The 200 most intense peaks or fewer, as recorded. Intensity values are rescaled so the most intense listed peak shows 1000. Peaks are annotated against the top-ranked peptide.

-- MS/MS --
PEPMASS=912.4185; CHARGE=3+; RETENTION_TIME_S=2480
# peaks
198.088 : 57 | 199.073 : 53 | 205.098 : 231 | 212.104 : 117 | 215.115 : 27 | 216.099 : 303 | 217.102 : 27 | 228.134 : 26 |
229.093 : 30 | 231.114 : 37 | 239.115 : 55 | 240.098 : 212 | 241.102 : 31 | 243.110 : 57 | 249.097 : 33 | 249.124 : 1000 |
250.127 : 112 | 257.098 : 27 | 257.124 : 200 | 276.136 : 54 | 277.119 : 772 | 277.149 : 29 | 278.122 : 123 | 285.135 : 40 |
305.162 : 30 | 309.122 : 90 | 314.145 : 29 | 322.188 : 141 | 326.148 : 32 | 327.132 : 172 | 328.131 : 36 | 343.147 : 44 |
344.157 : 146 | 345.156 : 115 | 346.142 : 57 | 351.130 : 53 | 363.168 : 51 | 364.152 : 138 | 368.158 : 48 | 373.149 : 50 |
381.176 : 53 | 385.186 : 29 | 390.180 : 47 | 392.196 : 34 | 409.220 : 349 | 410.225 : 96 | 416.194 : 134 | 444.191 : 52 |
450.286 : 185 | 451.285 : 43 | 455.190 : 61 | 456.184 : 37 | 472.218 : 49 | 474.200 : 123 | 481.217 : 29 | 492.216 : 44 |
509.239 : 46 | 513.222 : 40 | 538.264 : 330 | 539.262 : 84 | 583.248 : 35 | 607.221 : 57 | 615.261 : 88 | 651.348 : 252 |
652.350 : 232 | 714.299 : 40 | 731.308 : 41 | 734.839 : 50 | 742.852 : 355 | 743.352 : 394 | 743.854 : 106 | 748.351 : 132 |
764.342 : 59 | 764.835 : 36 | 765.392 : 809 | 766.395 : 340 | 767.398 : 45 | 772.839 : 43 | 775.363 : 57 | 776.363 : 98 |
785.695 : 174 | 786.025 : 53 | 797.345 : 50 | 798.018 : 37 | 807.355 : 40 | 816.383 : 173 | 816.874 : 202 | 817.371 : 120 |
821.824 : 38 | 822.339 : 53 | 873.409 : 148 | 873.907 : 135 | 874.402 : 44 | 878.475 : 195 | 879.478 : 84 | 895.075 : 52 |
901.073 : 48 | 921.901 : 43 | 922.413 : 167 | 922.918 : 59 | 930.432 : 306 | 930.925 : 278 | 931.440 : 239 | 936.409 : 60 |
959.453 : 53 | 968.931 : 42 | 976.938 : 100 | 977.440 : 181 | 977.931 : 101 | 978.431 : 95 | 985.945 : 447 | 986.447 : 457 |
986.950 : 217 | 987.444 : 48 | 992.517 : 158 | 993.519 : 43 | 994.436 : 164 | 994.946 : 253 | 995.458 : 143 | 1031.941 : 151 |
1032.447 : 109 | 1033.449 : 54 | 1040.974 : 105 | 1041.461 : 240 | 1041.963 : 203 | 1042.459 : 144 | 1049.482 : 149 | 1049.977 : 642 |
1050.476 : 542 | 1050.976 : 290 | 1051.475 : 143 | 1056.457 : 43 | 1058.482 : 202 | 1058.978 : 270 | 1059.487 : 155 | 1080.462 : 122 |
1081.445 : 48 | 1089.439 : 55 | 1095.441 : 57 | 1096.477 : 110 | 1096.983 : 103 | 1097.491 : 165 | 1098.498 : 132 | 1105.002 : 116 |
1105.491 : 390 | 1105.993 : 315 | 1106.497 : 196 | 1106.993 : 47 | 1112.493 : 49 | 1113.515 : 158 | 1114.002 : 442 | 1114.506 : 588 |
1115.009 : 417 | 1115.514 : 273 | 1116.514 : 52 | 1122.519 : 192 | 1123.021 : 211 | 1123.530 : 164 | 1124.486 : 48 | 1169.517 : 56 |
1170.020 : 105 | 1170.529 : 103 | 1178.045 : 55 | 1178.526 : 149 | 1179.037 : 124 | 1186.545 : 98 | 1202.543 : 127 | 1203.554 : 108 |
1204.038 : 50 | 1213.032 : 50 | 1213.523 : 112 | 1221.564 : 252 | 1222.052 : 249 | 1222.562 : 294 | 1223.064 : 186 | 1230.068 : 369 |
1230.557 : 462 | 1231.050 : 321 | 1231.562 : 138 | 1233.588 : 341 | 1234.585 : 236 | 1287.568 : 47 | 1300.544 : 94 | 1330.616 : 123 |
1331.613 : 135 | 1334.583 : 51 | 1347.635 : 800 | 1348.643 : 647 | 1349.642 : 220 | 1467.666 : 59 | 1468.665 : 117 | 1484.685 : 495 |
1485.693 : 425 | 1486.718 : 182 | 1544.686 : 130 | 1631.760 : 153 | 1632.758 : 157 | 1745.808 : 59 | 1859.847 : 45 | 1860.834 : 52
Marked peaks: y(2) 322.188 | y(3) 409.220 | y(4) 538.264 | y(5) 651.348 | y(6) 765.392 | y(7) 878.475 | y(8) 992.517 | y(11) 1233.588 | y(12) 1347.635 | y(13) 1484.685 | y(13)^2+ 742.852 | y(14) 1631.760 | y(14)^2+ 816.383 | y(15) 1745.808 | y(15)^2+ 873.409 | y(16) 1859.847 | y(16)^2+ 930.432 | y(18)^2+ 1058.482 | y(19)^2+ 1122.519 | y(20)^2+ 1186.545 | y(21)^2+ 1230.068 | b(2) 277.119 | b(3) 364.152 | b(4) 492.216 | y(2)-17 305.162 | y(3)-17 392.196 | y(12)-17 1330.616 | y(13)-17 1467.666 | y(17)-17^2+ 985.945 | y(18)-18^2+ 1049.482 | y(18)-17^2+ 1049.977 | y(19)-18^2+ 1113.515 | y(19)-17^2+ 1114.002 | y(20)-17^2+ 1178.045 | b(3)-18 346.142 | b(4)-18 474.200 | b(6)-17 731.308 | a(2) 249.124 | int(SQ-18) 198.088 | int(QN-28) 215.115 | int(SQ) 216.099 | int(NI) 228.134 | int(NN) 229.093 | int(QN) 243.110 | int(QQ) 257.124 | int(FH) 285.135 | int(SQQ-18) 326.148 | int(SQQ) 344.157 | int(QQQ) 385.186 | int(SQQQ) 472.218 | int(NNFH) 513.222 | int(SQ) isotope 217.102 | a(2) isotope 250.127 | b(2) isotope 278.122 | y(3) isotope 410.225 | y(13)^2+ isotope 743.352 | y(13)^2+ 2nd isotope 743.854 | y(6) isotope 766.395 | y(6) 2nd isotope 767.398 | y(15)^2+ isotope 873.907 | y(15)^2+ 2nd isotope 874.402 | y(7) isotope 879.478 | y(17)-17^2+ isotope 986.447 | y(17)-17^2+ 2nd isotope 986.950 | y(17)-17^2+ 3rd isotope 987.444 | y(8) isotope 993.519 | y(18)-17^2+ isotope 1050.476 | y(18)-17^2+ 2nd isotope 1050.976 | y(18)-17^2+ 3rd isotope 1051.475 | y(18)^2+ isotope 1058.978 | y(18)^2+ 2nd isotope 1059.487 | y(19)-17^2+ isotope 1114.506 | y(19)-17^2+ 2nd isotope 1115.009 | y(19)-17^2+ 3rd isotope 1115.514 | y(19)^2+ isotope 1123.021 | y(19)^2+ 2nd isotope 1123.530 | y(11) isotope 1234.585 | y(12)-17 isotope 1331.613 | y(12) isotope 1348.643 | y(12) 2nd isotope 1349.642 | y(13) isotope 1485.693 | y(14) isotope 1632.758
Candidate sequences:
* FESQQQQNNFHNN(-nh3)GSNINLESFR [0.65]
* FESQQQQNNFHN(-nh3)NGSNINLESFR [0.05]
The doubt is over which residue is modified.
Precursor neutral mass: 2734.234 Da

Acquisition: Source species: Dictyostelium discoideum. Digestion: trypsin. Acquisition: HCD on Q Exactive.